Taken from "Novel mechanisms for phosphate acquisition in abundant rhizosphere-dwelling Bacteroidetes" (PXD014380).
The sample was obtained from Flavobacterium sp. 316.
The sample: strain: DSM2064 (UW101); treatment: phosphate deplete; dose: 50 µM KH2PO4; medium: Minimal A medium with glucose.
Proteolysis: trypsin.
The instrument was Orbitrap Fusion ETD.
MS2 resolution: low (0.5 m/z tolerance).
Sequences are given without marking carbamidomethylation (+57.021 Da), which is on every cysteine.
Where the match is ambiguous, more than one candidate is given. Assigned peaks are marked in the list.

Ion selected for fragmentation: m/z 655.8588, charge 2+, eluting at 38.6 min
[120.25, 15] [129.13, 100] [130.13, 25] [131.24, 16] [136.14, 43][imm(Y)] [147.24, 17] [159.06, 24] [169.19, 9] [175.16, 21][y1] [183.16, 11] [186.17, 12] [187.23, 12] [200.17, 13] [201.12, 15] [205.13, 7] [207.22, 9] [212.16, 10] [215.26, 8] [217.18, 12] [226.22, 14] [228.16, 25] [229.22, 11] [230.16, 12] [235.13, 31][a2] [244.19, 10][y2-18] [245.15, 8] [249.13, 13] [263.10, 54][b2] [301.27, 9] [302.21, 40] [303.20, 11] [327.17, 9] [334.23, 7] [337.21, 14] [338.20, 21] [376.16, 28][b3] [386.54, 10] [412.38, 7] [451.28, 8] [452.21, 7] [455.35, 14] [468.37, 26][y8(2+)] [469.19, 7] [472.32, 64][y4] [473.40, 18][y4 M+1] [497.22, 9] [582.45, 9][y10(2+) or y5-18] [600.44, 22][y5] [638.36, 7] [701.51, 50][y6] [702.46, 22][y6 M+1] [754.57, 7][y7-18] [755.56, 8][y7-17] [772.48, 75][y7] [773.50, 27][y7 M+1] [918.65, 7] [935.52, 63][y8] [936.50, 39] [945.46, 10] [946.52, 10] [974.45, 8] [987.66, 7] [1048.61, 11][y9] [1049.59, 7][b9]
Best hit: FDIYATKPLSR
Reliability: firm
Mods: none | Formula: C61H95N15O17 | Matched intensity: 47% | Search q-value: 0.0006 | Precursor neutral mass: 1309.703 Da